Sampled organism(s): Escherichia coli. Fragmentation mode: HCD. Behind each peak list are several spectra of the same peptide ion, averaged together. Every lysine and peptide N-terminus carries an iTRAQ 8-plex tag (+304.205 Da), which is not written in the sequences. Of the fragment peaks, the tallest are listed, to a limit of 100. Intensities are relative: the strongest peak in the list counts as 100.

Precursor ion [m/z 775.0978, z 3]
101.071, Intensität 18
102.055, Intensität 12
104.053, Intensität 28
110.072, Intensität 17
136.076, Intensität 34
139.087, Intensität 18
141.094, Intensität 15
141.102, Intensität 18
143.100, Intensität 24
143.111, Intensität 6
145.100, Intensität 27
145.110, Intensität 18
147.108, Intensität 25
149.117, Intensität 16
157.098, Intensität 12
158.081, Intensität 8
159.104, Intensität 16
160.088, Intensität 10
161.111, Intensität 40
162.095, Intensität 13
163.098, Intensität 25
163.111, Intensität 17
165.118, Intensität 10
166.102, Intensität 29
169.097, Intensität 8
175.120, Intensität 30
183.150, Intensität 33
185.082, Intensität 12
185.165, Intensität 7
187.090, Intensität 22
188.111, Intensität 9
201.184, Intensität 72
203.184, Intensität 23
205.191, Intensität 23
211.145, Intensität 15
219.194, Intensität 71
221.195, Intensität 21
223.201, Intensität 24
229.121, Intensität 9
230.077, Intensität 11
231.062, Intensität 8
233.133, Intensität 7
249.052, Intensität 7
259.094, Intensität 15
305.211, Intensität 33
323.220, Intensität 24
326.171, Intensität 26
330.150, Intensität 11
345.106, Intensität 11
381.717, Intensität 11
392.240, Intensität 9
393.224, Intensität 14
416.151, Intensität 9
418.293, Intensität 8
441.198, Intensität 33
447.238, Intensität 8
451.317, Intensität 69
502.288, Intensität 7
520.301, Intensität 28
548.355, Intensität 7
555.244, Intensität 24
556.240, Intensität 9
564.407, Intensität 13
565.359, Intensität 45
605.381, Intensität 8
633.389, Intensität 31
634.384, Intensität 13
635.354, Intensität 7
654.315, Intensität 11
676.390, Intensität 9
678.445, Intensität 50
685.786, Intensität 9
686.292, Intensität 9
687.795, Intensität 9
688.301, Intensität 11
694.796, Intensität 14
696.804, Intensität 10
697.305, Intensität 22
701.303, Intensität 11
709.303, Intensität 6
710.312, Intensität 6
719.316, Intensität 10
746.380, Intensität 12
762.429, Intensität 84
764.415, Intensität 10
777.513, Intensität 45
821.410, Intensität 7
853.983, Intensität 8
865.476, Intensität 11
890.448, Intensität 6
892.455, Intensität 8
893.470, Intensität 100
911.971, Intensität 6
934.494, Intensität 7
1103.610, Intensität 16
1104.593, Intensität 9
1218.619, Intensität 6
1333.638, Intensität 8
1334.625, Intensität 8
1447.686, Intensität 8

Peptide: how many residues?
Residues: 15.

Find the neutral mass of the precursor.
Mass (neutral) 2322.272 Da, computed as (m/z − 1.00728) × 3.

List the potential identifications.
SQIEMPIDDNVVLNK
Probability correct: 99%

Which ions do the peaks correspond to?
101.071 -> imm Q, 102.055 -> imm E, 104.053 -> imm M, 305.211 -> intact tag, 326.171 -> int PID, 345.106 -> int DDN, 392.240 -> b1, 441.198 -> int PIDD, 451.317 -> y1, 502.288 -> b2-H2O, 520.301 -> b2, 555.244 -> int PIDDN, 556.240 -> int PIDDN+i, 565.359 -> y2, 633.389 -> b3, 634.384 -> b3+i, 654.315 -> int PIDDNV, 678.445 -> y3, 762.429 -> b4, 777.513 -> y4, 865.476 -> a5, 893.470 -> b5, 1103.610 -> b7, 1218.619 -> b8, 1333.638 -> b9, 1334.625 -> b9+i, 1447.686 -> b10

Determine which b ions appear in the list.
b1, b2, b3, b4, b5, b7, b8, b9 and b10.

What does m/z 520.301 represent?
m/z 520.301 is b2: the first 2 residues (SQ), charge 1+.

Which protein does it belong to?
Putative transport protein YbjL (ybjL, P60869), residues 337 to 351.

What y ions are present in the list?
y1, y2, y3 and y4.